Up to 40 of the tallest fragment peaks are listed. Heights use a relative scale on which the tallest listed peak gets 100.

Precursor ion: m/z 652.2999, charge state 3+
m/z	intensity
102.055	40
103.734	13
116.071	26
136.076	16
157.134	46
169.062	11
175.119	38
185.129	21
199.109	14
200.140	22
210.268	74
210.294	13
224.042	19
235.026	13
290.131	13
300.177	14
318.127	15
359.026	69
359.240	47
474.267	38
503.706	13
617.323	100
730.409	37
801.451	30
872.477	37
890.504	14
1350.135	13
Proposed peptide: MWTYENEEAAIE[Methyl]DALR, probability 0.90
Elemental formula: C85H127N21O30S
Error: +0.0 ppm
Intensity explained: 59%
Protein: Leucine dehydrogenase (yqiT, P54531)
Taxon: Bacillus subtilis
Residues the ladder does not order: M1-W2, T3-E8, A14-L15
Ion assignments: 102.055 -> imm(E), 136.076 -> imm(Y), 157.134 -> int(AI-CO), 175.119 -> y1, 185.129 -> int(AI), 290.131 -> a2, 318.127 -> b2, 359.240 -> y3, 474.267 -> y4, 617.323 -> y5, 730.409 -> y6, 801.451 -> y7, 872.477 -> y8

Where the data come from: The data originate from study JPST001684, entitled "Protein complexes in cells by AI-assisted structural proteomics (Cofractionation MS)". The biological material was derived from Bacillus subtilis subsp. subtilis str. 168. B. subtilis 168 cells crosslinked in cell with DSSO or untreated, lysed, native size-exclusion co-fractionation, trypsin digestion, C18 cleanup; label-free LC-MS/MS on Q Exactive HF with Ultimate 3000, 90 min gradient; MaxQuant peak lists. Sample details: strain: 168. The digestion used trypsin.